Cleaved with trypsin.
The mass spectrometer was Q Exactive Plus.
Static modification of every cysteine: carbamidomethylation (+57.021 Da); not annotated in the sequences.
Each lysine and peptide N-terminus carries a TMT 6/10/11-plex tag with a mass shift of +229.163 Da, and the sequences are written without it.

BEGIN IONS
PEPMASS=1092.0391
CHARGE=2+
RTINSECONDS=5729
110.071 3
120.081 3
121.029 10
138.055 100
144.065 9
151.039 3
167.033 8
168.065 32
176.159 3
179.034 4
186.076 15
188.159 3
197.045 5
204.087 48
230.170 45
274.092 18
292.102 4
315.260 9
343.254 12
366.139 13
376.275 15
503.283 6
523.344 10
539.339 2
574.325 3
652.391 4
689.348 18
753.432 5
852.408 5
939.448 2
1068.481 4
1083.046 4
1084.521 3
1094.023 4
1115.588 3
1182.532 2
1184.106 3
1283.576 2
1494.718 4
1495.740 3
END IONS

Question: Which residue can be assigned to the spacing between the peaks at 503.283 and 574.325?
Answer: The residue mass of alanine (A) is 71.037, which matches the gap of 71.042.

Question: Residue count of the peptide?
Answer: Residue count: 14.

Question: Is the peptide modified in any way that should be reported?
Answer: None to report.

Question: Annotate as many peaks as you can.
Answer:
120.081,immonium F
230.170,cleaved tag
315.260,a1
343.254,b1
376.275,y1
503.283,b2
523.344,y2
574.325,b3
652.391,y3
689.348,b4
753.432,y4
852.408,b5
939.448,b6
1068.481,b7
1083.046,prec-H2O 2+
1115.588,y7
1182.532,b8
1283.576,b9
1494.718,y10

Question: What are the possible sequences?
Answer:
#1 LCADYSENTFTEFK - 0.99